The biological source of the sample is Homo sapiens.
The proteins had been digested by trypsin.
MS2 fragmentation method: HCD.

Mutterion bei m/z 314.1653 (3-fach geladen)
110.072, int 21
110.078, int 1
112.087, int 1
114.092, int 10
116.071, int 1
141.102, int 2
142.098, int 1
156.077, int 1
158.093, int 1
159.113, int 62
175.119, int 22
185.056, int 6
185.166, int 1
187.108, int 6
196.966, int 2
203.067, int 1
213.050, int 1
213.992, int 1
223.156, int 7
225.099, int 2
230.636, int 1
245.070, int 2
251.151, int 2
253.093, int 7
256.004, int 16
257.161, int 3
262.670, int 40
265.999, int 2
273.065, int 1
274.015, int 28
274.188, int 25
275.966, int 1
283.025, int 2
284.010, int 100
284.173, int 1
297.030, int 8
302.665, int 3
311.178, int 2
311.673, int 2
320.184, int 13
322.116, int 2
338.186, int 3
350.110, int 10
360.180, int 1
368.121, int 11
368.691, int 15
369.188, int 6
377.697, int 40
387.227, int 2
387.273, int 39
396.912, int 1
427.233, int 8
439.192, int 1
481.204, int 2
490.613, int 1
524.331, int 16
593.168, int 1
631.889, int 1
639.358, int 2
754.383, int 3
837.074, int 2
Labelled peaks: {"110.072": "immonium H", "112.087": "immonium R-NH3", "158.093": "y1-NH3", "159.113": "a2", "175.119": "y1", "187.108": "b2", "223.156": "internal HI-CO", "225.099": "internal DH-CO", "251.151": "internal HI", "253.093": "internal DH", "257.161": "y2-NH3", "262.670": "y4 2+", "274.188": "y2", "311.178": "y5-H2O 2+", "311.673": "y5-NH3 2+", "320.184": "y5 2+", "368.121": "internal DDH", "368.691": "y6-H2O 2+", "377.697": "y6 2+", "387.273": "y3", "427.233": "y7 2+", "481.204": "internal DDHI", "524.331": "y4", "639.358": "y5", "754.383": "y6"}
Candidates: {"SVDDHIVR": "high, 99%"}
Chemical formula: C39H65N13O14
Matched intensity: 60%
Protein: Structural maintenance of chromosomes protein 5 (SMC5, Q8IY18)
Position in protein: 437-444
Species: Homo sapiens
Neutral mass: 939.474 Da